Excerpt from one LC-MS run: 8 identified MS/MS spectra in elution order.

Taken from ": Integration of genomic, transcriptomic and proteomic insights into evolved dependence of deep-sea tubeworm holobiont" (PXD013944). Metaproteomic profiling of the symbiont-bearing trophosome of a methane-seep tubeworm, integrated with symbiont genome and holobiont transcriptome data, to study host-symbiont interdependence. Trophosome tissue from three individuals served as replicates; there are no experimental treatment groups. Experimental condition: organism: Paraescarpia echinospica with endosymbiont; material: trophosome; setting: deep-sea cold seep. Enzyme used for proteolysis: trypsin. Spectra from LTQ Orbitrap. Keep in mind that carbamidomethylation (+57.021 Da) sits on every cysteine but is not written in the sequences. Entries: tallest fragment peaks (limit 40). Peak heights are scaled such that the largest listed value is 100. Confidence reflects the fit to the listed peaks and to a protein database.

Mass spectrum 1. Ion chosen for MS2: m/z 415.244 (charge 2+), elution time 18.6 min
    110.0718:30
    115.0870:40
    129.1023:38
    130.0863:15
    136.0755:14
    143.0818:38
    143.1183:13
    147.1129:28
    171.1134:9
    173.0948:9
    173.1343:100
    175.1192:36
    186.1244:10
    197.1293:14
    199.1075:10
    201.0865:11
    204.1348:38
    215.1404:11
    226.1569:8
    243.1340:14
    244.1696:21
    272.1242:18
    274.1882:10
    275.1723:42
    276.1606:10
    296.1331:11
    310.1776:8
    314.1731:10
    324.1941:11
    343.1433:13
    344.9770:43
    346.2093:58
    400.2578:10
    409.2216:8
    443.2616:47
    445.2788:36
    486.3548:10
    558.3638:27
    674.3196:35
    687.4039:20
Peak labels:
mz,ion
147.1129,y1
204.1348,y2
275.1723,y3
346.2093,y4
445.2788,y5
558.3638,y6
687.4039,y7
143.0818,b2
272.1242,b3
129.1023,y1-H2O
130.0863,y1-NH3
186.1244,y2-H2O
115.0870,a2
314.1731,int. AEL
Proposed sequence: AAELVAAGK
Probability correct: 99%
Next best: -
PTMs: none

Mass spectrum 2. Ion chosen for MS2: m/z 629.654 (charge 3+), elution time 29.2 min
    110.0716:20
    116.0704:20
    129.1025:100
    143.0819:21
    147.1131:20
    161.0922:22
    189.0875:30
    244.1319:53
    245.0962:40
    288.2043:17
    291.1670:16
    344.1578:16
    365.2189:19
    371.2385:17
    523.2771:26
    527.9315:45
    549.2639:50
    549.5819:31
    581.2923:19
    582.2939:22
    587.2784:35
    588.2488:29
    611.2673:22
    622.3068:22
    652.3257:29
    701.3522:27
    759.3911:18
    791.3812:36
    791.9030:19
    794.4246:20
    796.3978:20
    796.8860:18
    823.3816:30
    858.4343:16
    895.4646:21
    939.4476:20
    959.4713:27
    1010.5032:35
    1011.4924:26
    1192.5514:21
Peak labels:
mz,ion
587.2784,y4
858.4343,y7
959.4713,y8
701.3522,y12^2
549.2639,y14^3
523.2771,y4-CH4SO
110.0716,imm(H)
Proposed sequence: LKPM(ox)VEDVTGTLHQM(ox)R
Probability correct: 90%
Next best: -
PTMs: oxidation on M4 and oxidation on M15

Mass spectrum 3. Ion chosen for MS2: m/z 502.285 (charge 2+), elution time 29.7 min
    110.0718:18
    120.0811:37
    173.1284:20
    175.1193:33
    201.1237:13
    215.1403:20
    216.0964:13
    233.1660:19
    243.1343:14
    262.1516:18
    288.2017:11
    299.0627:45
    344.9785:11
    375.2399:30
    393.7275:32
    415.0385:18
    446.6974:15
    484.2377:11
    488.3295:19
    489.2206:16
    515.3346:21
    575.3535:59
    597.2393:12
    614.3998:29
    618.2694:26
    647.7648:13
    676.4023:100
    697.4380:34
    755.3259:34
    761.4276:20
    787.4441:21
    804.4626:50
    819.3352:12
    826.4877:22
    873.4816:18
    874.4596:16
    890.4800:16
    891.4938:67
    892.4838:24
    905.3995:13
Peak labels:
mz,ion
175.1193,y1
515.3346,y4
614.3998,y5
890.4800,y7
243.1343,b2
697.4380,y6-CH4SO
215.1403,a2
Proposed sequence: IEM(ox)VQIVR
Probability correct: 99%
Next best: -
PTMs: oxidation on M3

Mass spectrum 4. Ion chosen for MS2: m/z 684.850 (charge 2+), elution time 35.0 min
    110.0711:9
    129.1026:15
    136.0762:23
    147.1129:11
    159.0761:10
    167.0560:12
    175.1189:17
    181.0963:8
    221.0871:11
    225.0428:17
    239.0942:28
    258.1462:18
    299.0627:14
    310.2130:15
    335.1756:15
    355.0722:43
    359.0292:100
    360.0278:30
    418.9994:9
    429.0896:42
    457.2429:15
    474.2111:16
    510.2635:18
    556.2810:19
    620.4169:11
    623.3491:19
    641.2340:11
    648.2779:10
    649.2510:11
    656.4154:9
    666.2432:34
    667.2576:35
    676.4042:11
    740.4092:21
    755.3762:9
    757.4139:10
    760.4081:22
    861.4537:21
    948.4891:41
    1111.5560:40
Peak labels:
mz,ion
175.1189,y1
510.2635,y4
623.3491,y5
760.4081,y6
861.4537,y7
948.4891,y8
1111.5560,y9
556.2810,y9^2
159.0761,b2
258.1462,b3
110.0711,imm(H)
136.0762,imm(Y)
Proposed sequence: TGVYSTHLFTSR
Probability correct: 99%
Next best: -
PTMs: none

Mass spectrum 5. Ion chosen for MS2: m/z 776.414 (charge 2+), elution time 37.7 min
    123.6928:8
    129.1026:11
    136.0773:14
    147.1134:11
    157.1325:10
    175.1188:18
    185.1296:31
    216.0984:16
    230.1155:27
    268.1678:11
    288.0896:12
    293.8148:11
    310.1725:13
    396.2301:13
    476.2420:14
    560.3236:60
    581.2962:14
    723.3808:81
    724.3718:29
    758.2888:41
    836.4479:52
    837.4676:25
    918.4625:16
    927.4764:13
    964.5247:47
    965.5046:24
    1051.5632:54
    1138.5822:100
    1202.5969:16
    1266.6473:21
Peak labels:
mz,ion
175.1188,y1
560.3236,y5
723.3808,y6
836.4479,y7
964.5247,y8
1051.5632,y9
1138.5822,y10
1266.6473,y11
185.1296,b2
268.1678,b3-H2O
396.2301,b4-H2O
157.1325,a2
216.0984,int. QS
230.1155,int. TQ
136.0773,imm(Y)
Proposed sequence: LATQSSQLYGTNLR
Probability correct: 99%
Next best: -
PTMs: none

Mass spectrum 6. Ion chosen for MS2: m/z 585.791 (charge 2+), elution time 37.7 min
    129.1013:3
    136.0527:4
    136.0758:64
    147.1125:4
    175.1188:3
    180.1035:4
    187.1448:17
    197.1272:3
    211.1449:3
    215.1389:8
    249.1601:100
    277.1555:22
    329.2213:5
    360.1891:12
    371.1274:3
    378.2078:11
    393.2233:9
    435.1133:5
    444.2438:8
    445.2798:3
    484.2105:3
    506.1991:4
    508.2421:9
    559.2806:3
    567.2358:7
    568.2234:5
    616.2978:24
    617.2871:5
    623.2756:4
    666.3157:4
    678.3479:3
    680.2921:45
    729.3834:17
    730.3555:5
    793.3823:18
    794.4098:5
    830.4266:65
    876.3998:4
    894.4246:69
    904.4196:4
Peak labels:
mz,ion
147.1125,y1
393.2233,y3
508.2421,y4
623.2756,y5
680.2921,y6
793.3823,y7
894.4246,y8
277.1555,b2
378.2078,b3
129.1013,y1-H2O
329.2213,y3-CH4SO
444.2438,y4-CH4SO
616.2978,y6-CH4SO
729.3834,y7-CH4SO
830.4266,y8-CH4SO
876.3998,y8-H2O
360.1891,b3-H2O
249.1601,a2
187.1448,int. IT-CO
197.1272,int. IT-H2O
215.1389,int. IT
136.0758,imm(Y)
Proposed sequence: YITLGDDM(ox)VK
Probability correct: 99%
Next best: -
PTMs: oxidation on M8

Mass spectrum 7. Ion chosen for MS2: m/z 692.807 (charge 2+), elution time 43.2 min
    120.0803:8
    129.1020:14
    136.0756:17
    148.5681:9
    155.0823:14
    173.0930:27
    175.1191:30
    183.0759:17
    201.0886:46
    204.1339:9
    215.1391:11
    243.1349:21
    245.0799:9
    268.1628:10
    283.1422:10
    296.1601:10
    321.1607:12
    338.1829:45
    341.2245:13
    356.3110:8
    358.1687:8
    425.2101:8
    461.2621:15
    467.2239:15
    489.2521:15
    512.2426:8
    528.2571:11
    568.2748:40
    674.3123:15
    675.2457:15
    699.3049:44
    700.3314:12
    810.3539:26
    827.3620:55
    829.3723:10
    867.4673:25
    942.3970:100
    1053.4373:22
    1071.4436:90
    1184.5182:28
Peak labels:
mz,ion
175.1191,y1
338.1829,y2
467.2239,y3
568.2748,y4
699.3049,y5
827.3620,y6
942.3970,y7
1071.4436,y8
1184.5182,y9
201.0886,b2
321.1607,y2-NH3
810.3539,y6-NH3
1053.4373,y8-H2O
183.0759,b2-H2O
296.1601,b3-H2O
425.2101,b4-H2O
173.0930,a2
215.1391,int. IE-CO
243.1349,int. IE
136.0756,imm(Y)
Proposed sequence: EAIEDQMTEYR
Probability correct: 99%
Next best: -
PTMs: none

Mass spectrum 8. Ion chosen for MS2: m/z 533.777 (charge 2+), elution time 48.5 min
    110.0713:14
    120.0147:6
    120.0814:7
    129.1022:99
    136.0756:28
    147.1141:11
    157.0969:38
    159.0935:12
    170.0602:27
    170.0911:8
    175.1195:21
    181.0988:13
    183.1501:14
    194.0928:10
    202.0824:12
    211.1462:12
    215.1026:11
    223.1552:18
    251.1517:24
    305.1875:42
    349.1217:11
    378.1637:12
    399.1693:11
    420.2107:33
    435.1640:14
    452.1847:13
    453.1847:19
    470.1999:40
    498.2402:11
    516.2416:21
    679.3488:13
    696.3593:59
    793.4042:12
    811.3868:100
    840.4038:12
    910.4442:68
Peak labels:
mz,ion
147.1141,y1
305.1875,y3
420.2107,y4
696.3593,y6
811.3868,y7
910.4442,y8
157.0969,b2
516.2416,b5-H2O
129.1022,a2
215.1026,int. VD
136.0756,imm(Y)
Proposed sequence: GVVDYLDGTK
Probability correct: 99%
Next best: -
PTMs: none